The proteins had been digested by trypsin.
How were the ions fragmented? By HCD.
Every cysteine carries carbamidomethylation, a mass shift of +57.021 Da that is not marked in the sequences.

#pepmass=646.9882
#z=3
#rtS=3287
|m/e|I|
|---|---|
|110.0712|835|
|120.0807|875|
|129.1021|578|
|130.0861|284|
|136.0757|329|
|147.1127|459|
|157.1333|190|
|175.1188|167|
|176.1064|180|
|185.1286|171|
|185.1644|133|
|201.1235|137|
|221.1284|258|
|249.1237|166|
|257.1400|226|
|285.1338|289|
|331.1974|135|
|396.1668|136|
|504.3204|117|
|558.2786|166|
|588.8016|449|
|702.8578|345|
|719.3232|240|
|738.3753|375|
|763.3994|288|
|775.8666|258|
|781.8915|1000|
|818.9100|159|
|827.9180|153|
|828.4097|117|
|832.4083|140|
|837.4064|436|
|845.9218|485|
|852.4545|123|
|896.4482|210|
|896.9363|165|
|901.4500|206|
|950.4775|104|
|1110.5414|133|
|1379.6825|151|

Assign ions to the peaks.
147.1127	y1 +K
763.3994	y12^2
827.9180	y13^2 +E
901.4500	y14^2 +F
285.1338	b2 +HF
719.3232	b11^2
775.8666	b12^2 +L
832.4083	b13^2 +L
896.9363	b14^2 +E
129.1021	y1-H2O
130.0861	y1-NH3
818.9100	y13-H2O^2
396.1668	b3-H2O
257.1400	a2
110.0712	imm H
120.0807	imm F
136.0757	imm Y

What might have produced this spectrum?
HFEPSEYIRYDLLEK
Conf.: firm, 98%

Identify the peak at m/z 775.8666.
Peak m/z 775.8666 -> b12^2: the first 12 residues (HFEPSEYIRYDL), charge 2+.

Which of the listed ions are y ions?
y1, y12, y13 and y14.

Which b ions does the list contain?
b2, b11, b12, b13 and b14.

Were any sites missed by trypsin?
Missed sites: 1, after R9.